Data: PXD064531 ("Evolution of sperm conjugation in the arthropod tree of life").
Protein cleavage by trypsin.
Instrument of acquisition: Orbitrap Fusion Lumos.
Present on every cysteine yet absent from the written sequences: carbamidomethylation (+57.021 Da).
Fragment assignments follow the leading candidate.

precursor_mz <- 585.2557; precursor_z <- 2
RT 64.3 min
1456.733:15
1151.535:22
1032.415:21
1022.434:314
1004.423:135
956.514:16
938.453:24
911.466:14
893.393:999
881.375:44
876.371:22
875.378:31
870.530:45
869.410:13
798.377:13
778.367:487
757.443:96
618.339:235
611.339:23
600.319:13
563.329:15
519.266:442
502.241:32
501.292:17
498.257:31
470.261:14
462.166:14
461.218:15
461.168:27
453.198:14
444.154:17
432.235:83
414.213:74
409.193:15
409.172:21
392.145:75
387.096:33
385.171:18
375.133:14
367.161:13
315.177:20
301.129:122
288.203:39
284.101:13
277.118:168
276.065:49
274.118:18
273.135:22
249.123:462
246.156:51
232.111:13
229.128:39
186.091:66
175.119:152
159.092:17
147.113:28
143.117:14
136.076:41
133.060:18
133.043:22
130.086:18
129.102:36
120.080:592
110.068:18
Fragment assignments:
* 893.393 = y7
* 120.080 = F immonium
* 778.367 = y6
* 249.123 = a2
* 519.266 = y4
* 1022.434 = y8
* 618.339 = y5
* 277.118 = b2
* 175.119 = y1
* 1004.423 = y8-H2O
* 432.235 = y3
* 392.145 = b3
* 246.156 = y2
* 276.065 = internal-DC
* 229.128 = y2-NH3
* 502.241 = y4-NH3
* 875.378 = y7-H2O
* 133.043 = C(cam) immonium
* 876.371 = y7-NH3
* 274.118 = internal-SW
* 159.092 = W immonium
* 375.133 = internal-DCV
* 462.166 = internal-DCVS
* 600.319 = y5-H2O
Best candidate: FEDCVSWAR
Confidence: very high
Monoisotopic mass: 1168.4971 Da
Precursor mass error: -0.3 ppm
Intensity explained: 80%
Cleavages seen: 8 of 8
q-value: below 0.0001
Protein: E1 ubiquitin-activating enzyme (g.42566, A0A1B6EJ56)
Protein positions: 697-705
Order not shown by the fragments: none
Probably mixed in: YHLPESAIIK/2 at m/z 585.83, with y1 147.113, b2 301.129, b3 414.213, y7 757.443, b7 798.377, y8 870.530, b8 911.466